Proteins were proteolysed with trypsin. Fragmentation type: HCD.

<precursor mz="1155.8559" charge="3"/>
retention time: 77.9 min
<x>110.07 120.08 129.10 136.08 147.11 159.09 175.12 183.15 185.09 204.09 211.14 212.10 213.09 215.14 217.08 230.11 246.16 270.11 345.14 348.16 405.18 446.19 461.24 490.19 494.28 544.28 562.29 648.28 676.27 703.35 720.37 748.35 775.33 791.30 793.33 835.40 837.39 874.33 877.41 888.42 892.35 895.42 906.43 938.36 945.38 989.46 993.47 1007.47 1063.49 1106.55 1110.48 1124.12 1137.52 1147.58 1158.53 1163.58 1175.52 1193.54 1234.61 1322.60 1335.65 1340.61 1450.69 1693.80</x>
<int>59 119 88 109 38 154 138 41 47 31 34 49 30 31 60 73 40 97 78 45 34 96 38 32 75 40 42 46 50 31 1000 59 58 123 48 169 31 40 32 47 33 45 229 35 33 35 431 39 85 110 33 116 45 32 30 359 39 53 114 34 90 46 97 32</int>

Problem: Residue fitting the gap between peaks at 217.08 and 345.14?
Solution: It works out to 128.06, which fits glutamine (Q) (residue mass 128.06).

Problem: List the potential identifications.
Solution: SEQTPSYLTGEFPGDYGWDTAGLSADPETFAR
Match confidence: 0.99

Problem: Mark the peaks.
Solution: 120.08 is F immonium | 136.08 is Y immonium | 159.09 is W immonium | 175.12 is y1 | 185.09 is int(PS) | 212.10 is int(QT-H2O) | 213.09 is int(DP) | 215.14 is int(LT) | 217.08 is b2 | 230.11 is int(QT) | 246.16 is y2 | 270.11 is int(PGD) | 345.14 is b3 | 348.16 is int(PSY) | 446.19 is b4 | 461.24 is int(PSYL) | 490.19 is int(PGDYG) | 494.28 is y4 | 562.29 is int(PSYLT) | 703.35 is y6-NH3 | 720.37 is y6 | 775.33 is b7-H2O | 835.40 is y7 | 888.42 is b8-H2O | 906.43 is b8 | 989.46 is b9-H2O | 993.47 is y9 | 1007.47 is b9 | 1063.49 is y20 2+ | 1106.55 is y10 | 1163.58 is y11 | 1175.52 is b11-H2O | 1193.54 is b11 | 1234.61 is y12 | 1322.60 is b12-H2O | 1335.65 is y13 | 1340.61 is b12 | 1450.69 is y14 | 1693.80 is y16

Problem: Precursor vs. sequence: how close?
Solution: By calculation the m/z is 1155.8513, which means an error of +4.0 ppm.

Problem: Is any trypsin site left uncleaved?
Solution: Zero missed sites.